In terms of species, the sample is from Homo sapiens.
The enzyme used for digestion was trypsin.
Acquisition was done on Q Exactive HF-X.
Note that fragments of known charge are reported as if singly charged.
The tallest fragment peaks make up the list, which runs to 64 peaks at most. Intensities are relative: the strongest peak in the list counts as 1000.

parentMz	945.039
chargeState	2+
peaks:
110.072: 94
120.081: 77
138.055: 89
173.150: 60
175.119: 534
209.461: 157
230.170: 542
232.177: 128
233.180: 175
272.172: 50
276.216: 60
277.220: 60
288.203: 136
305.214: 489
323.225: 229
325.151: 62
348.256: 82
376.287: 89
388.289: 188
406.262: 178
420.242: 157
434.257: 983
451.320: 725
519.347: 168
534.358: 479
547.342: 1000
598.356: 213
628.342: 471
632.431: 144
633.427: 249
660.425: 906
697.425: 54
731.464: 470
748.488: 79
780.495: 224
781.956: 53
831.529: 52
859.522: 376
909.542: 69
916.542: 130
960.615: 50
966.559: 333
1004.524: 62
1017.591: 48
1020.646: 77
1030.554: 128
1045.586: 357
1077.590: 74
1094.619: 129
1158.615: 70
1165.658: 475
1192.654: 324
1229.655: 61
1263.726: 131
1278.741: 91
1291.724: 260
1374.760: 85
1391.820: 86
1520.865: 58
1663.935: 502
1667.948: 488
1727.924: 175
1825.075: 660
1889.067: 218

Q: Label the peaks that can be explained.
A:
y1 +K[+304.2071] 451.32
y2 +M[+15.9949] 598.36
y3 +V 697.43
y6 +GEF 1030.55
y7 +Q 1158.62
y8 +A 1229.66
b1 +[+304.2071]-E 434.26
b2 +L 547.34
b3 +I 660.43
b4 +A 731.46
b5 +Q 859.52
b6 +G 916.54
b7 +E 1045.59
b8 +F 1192.65
b9 +V 1291.72
y2-CH4SO 534.36
y3-CH4SO 633.43
y4-CH4SO 780.50
y5-CH4SO 909.54
y6-CH4SO 966.56
y7-CH4SO 1094.62
y8-CH4SO 1165.66
y9-CH4SO 1278.74
y10-CH4SO 1391.82
b10-CH4SO 1374.76
a1 406.26
a2 519.35
a3 632.43
a5 831.53
a7 1017.59
a9 1263.73
p 1889.07
immonium F 120.08
whole tag 305.21

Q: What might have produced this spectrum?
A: [+304.2071]-ELIAQGEFVM[+15.9949]K[+304.2071] - 99%

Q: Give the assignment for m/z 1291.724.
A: m/z: 1291.724 | Ion: b9 | Description: the first 9 residues (ELIAQGEFV), charge 1+

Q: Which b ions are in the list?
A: b1, b2, b3, b4, b5, b6, b7, b8 and b9.

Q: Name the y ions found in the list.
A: y1, y2, y3, y6, y7 and y8.